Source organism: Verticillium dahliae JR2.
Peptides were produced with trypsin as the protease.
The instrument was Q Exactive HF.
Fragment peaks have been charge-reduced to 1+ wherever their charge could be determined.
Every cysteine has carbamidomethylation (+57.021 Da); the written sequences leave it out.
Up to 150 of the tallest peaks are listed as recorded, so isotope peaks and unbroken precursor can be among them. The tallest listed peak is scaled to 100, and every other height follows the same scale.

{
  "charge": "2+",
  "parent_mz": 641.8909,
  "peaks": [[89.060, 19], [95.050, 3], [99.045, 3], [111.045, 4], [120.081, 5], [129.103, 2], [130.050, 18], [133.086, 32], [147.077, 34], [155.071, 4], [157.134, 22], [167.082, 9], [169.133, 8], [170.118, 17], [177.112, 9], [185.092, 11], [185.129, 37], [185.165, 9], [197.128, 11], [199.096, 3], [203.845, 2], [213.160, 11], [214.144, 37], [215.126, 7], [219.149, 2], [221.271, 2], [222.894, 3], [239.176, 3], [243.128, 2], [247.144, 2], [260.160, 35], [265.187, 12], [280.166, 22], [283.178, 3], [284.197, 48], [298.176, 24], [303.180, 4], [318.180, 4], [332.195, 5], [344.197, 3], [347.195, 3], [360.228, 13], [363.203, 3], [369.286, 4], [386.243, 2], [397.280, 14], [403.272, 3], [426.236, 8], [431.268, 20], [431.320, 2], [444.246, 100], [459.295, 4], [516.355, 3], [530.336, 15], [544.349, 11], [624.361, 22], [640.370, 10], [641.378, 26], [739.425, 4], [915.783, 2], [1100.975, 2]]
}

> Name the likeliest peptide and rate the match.
AIVIFVPVPSLQ
Posterior probability: 99%
Close rivals: none found

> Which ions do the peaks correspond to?
immonium F at 120.081, y1-NH3 at 130.050, y1 at 147.077, a2 at 157.134, int PS-H2O at 167.082, int VP-CO at 169.133, int PS at 185.092, b2 at 185.129, int IV-CO at 185.165, int VP at 197.128, int IV at 213.160, int FV-CO at 219.149, int FV at 247.144, y2 at 260.160, int PSL-H2O at 280.166, b3 at 284.197, int PSL at 298.176, int FVP at 344.197, y3 at 347.195, int VIF at 360.228, a4 at 369.286, b4 at 397.280, y4-H2O at 426.236, y4 at 444.246, int VIFV at 459.295, a5 at 516.355, b5 at 544.349

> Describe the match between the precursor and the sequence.
Using the theoretical m/z of 641.8921, one obtains an error of -1.9 ppm.

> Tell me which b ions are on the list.
b2, b3, b4 and b5.